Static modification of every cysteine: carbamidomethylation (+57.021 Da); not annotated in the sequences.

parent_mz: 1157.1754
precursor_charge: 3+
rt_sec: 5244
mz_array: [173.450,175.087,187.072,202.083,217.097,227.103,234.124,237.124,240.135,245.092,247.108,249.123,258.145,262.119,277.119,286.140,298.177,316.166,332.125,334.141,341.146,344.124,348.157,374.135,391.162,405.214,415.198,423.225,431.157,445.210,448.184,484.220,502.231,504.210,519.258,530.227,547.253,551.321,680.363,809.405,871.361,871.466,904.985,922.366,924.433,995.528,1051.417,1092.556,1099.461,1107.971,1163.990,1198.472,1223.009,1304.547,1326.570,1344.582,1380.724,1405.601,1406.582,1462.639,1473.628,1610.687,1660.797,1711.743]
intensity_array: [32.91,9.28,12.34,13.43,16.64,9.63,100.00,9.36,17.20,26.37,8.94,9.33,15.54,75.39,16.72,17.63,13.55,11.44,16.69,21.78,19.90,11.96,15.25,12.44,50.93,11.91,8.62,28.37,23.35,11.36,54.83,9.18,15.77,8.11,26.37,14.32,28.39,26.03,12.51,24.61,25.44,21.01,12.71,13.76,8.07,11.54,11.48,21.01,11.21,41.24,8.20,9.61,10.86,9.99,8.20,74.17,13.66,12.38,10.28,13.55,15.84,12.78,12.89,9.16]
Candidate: NFEGVITTYTEPENYTHEPCYDEEKFEK (confidence 0.99)
Monoisotopic mass: 3468.4980 Da
Error: +1.8 ppm
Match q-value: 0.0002
Source protein: L-lysine 2,3-aminomutase (kamA, Q8RHX4)
Position in protein: 359-386
Species: Fusobacterium nucleatum
Neutral mass: 3468.504 Da
Residues whose order the peaks leave open: N1-F2, T10-E11, P12-Y15, P19-Y21, F26-K28
Fragment assignments: 187.072 -> internal EG, 227.103 -> internal EP, 234.124 -> a2, 245.092 -> b2-NH3, 249.123 -> internal FE-CO, 258.145 -> y2-H2O, 262.119 -> b2, 277.119 -> internal FE, 286.140 -> internal EGV, 334.141 -> internal FEG, 341.146 -> internal PEN, 374.135 -> b3-NH3, 391.162 -> b3, 405.214 -> y3-H2O, 423.225 -> y3, 431.157 -> b4-NH3, 448.184 -> b4, 504.210 -> internal PENY, 519.258 -> a5, 530.227 -> b5-NH3, 547.253 -> b5, 551.321 -> y4, 680.363 -> y5, 809.405 -> y6, 924.433 -> y7, 1099.461 -> y17-NH3++, 1107.971 -> y17++, 1163.990 -> y18-NH3++, 1223.009 -> y19++, 1304.547 -> y20++, 1326.570 -> y10-H2O, 1344.582 -> y10, 1405.601 -> y22++, 1473.628 -> y11, 1610.687 -> y12, 1711.743 -> y13

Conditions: The sample analysed here came from Fusobacterium nucleatum subsp. nucleatum ATCC 23726. Recorded for this sample: strain: ATCC 23726; material: cells; genome: NZ_CP028109.1. Digestion protease: trypsin. Instrument used: Orbitrap Fusion. Fragmentation used: HCD.